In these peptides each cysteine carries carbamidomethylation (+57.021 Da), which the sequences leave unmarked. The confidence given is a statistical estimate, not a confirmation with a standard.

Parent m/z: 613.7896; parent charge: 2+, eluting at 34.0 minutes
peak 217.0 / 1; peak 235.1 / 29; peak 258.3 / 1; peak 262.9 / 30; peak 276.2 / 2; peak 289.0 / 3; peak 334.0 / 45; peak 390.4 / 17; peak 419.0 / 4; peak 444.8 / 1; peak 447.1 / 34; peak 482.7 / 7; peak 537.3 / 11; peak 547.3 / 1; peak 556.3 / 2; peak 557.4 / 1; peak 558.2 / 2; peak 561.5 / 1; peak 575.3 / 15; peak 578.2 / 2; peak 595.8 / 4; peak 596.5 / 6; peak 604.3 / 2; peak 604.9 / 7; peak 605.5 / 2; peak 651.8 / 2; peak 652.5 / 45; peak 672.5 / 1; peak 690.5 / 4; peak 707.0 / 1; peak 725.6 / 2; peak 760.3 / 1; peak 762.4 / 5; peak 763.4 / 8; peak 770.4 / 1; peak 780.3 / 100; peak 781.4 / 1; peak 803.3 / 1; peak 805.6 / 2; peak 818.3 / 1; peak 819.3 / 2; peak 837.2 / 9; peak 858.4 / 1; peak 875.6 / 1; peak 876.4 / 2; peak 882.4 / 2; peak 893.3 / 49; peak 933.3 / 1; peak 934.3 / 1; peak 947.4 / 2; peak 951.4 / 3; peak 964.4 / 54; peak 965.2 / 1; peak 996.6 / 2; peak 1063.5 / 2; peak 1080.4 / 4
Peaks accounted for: 235.1 (a2+), 262.9 (b2+), 276.2 (y2+), 334.0 (b3+), 390.4 (y3+ or y6++), 419.0 (a4+), 447.1 (b4+), 482.7 (y8++), 537.3 (y4+), 556.3 (y9++), 575.3 (b5+), 604.9 (p-H2O++), 652.5 (y5+), 690.5 (b6+), 762.4 (y6-H2O+), 763.4 (y6-NH3+), 780.3 (y6+), 781.4 (y6+ isotope), 819.3 (b7-H2O+), 837.2 (b7+), 893.3 (y7+), 951.4 (b8+), 964.4 (y8+), 1080.4 (b9+)
Peptide: DFALQDFNEK - 99%
Chemical formula: C55H79N13O19
Calculated monoisotopic mass: 1225.5615 Da
Error: +2.5 ppm
Share of listed intensity explained: 90%
Backbone bonds with an ion: 9 of 9
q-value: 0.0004
Protein match: D-hydantoinase (hyuA, A0A136WDC0)
Organism: Anaerotignum neopropionicum
Observed mass: 1225.565 Da
Cleavage: one end was not made by the enzyme
Order not fixed by the main ion series: none

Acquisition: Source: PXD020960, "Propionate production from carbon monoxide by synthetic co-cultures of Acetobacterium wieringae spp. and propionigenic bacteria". Species in the dataset: Acetobacterium wieringae and Anaerotignum neopropionicum DSM 3847. Proteolysis was carried out with trypsin. The spectra come from LTQ Orbitrap, and fragmentation was by CID. Fragment tolerance: 0.5 m/z.